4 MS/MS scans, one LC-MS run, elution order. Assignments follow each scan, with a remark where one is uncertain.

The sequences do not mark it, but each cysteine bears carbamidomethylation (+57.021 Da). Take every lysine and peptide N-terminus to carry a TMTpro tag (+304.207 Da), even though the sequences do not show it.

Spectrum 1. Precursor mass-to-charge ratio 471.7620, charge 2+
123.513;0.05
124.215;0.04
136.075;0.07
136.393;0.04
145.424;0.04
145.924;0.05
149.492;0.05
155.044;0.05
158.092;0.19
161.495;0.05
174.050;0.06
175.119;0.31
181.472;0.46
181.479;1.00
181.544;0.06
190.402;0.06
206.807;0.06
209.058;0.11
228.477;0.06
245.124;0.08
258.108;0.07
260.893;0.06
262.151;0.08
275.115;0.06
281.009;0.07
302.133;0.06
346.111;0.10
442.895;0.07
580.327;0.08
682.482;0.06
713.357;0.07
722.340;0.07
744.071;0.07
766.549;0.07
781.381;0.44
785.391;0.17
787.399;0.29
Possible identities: no reliable match

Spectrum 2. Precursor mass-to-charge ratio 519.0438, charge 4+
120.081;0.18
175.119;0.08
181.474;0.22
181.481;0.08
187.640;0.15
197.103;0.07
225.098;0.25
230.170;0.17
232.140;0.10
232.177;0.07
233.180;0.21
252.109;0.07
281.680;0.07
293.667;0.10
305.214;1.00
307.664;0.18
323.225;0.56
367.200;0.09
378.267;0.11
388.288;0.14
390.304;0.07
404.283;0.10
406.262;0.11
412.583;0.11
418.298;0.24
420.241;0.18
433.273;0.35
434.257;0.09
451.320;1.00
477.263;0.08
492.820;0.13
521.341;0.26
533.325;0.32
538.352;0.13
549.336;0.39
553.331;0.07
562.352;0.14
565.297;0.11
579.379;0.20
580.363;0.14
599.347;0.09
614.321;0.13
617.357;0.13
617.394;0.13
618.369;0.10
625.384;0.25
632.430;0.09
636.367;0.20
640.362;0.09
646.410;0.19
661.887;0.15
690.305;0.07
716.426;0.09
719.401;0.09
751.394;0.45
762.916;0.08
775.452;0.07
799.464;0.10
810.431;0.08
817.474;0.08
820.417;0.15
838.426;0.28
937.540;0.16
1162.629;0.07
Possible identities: no reliable match

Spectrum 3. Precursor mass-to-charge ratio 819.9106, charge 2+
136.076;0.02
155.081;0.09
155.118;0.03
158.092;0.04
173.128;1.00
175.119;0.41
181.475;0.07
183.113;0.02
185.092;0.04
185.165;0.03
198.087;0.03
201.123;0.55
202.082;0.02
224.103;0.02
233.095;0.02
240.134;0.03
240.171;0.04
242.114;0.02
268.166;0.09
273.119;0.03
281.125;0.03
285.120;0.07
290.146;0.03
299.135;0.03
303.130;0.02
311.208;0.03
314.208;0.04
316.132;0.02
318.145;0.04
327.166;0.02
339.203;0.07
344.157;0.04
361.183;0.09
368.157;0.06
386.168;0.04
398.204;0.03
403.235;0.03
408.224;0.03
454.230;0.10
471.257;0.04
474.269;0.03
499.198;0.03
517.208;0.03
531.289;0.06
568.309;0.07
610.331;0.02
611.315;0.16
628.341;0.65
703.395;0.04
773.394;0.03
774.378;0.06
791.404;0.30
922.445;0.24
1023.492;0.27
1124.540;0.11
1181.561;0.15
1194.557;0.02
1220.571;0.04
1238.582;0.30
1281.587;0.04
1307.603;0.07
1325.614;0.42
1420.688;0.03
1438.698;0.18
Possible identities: not identified

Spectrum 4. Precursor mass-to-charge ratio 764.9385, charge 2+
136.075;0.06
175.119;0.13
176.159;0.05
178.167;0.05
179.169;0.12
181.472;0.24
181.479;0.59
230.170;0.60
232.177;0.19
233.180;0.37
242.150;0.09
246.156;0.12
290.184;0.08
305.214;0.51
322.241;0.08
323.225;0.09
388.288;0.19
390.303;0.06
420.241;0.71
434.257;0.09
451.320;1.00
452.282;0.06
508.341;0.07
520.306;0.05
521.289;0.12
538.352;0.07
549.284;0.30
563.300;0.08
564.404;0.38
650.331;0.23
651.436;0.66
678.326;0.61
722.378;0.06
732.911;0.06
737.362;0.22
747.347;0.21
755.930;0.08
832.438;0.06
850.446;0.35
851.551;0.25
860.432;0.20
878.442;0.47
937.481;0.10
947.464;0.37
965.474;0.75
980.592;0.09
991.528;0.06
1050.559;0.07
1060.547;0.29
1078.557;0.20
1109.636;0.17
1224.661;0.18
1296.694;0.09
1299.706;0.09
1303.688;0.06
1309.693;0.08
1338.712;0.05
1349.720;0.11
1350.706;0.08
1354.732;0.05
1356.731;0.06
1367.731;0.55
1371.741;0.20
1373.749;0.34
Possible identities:
#1 DEESLSLK | 0.90
Share of listed intensity explained: 58%
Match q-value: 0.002
Annotated peaks: intact tag 305.214, b1+ 420.241, y1+ 451.320, a2+ 521.289, b2+ 549.284, y2+ 564.404, a3+ 650.331, y3+ 651.436, b3+ 678.326, b4-H2O+ 747.347, precursor-H2O++ 755.930, a5+ 850.446, y5+ 851.551, b5-H2O+ 860.432, b5+ 878.442, a6+ 937.481, b6-H2O+ 947.464, b6+ 965.474, y6+ 980.592, a7+ 1050.559, b7-H2O+ 1060.547, b7+ 1078.557, y7+ 1109.636

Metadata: Organisms in this study: Homo sapiens and Mus musculus. The study tests whether the enzyme PCMT1 forms the C-terminal cyclic imide degron recognised by cereblon (CRBN), and how PCMT1 and CRBN regulate substrates such as GLUL and PPA1. The deposited runs are high-pH fractions of one TMT-multiplexed proteome of hippocampus from wild-type and Crbn knockout mice, with 4 mice per genotype. The sample: run type: fraction series; material: hippocampus; tmt channels: wild type and Crbn knockout mice (4 each); fraction: 14. The digest was prepared with trypsin. Instrument: Orbitrap Eclipse, HCD.